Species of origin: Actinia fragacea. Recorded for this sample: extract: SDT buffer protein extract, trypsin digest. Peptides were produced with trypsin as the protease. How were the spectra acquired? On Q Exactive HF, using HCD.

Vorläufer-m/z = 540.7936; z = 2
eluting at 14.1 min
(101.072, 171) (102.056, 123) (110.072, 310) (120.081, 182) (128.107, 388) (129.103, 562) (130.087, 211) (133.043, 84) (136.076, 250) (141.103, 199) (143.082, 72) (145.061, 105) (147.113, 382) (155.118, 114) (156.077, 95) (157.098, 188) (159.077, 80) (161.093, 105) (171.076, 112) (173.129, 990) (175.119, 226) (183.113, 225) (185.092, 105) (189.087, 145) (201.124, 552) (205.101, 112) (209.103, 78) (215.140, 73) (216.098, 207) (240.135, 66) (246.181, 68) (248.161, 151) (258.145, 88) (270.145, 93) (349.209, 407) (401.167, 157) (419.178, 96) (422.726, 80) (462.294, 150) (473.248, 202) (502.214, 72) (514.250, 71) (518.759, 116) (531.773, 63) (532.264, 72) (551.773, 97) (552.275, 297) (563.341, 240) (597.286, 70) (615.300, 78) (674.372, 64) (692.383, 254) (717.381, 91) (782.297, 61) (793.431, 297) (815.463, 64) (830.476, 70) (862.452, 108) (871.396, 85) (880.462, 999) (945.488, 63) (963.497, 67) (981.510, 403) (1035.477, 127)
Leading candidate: VTSTETITTK
Conf.: 99%
PTMs: none; Monoisotopic mass: 1079.5710 Da; Error: +1.5 ppm; Share of listed intensity explained: 57%; Cleavages seen: 9 of 9; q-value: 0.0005; Protein match: Titin-like isoform X8 (LOC116288075, A0A6P8H5C3); Protein positions: 7451-7460; Neutral mass: 1079.573 Da; Order not fixed by the main ion series: none
Peaks accounted for:
880.462 → y8
173.129 → a2
129.103 → y1-18
201.124 → b2
349.209 → y3
981.510 → y9
147.113 → y1
793.431 → y7
692.383 → y6
563.341 → y5
183.113 → b2-18
130.087 → y1-17
248.161 → y2
462.294 → y4
189.087 → internal TS
102.056 → E immonium
171.076 → internal TS-18
862.452 → y8-18
161.093 → internal TS-28
419.178 → internal TSTE
270.145 → b3-18
215.140 → internal TI
963.497 → y9-18
674.372 → y6-18